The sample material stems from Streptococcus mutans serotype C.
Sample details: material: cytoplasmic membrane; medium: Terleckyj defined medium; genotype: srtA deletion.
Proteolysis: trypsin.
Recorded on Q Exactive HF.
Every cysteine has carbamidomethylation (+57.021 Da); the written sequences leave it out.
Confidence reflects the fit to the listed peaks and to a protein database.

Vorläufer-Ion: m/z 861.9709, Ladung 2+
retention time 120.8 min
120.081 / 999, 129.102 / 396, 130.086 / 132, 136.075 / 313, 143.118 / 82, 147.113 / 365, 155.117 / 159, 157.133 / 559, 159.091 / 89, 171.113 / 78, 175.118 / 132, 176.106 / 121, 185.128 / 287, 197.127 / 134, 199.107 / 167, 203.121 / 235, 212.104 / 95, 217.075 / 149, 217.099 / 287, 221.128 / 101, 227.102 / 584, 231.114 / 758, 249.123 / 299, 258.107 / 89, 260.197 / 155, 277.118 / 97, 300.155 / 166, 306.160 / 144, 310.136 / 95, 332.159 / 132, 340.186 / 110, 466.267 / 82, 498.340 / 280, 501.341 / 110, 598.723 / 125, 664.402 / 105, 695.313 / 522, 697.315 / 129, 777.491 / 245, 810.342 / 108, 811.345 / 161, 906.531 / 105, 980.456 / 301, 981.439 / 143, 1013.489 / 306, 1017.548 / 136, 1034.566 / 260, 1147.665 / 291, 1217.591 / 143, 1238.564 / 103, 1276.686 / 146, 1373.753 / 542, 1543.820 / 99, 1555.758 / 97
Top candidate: FTTPELQELYQILK (99%)
Modifications: none; Formula: C81H127N17O24; Monoisotopic mass: 1721.9240 Da; Error: +1.9 ppm; Intensity explained: 44%; Bonds covered: 9 of 13; From protein: DNA primase (dnaG, A0AAX1K651); Measured neutral mass: 1721.927 Da; Residues whose order the peaks leave open: F1-T2, P4-E5, L6-Q7, Q11-I12
Interpreted peaks:
immonium F 120.081
y1-H2O 129.102
y1-NH3 130.086
immonium Y 136.075
y1 147.113
a2 221.128
b2-H2O 231.114
b2 249.123
y2 260.197
b3-H2O 332.159
int(PEL) 340.186
y4 501.341
y5 664.402
y6 777.491
y7 906.531
y8-NH3 1017.548
y9 1147.665
y11 1373.753
Probable co-eluting peptide: AIDAAGLDTAKGFLSGLGIDYPEMR, charge 3, m/z 861.11; its peaks: y1 175.118, b2 185.128, b3 300.155, y2 306.160, y5 695.313, y6 810.342, y8 980.456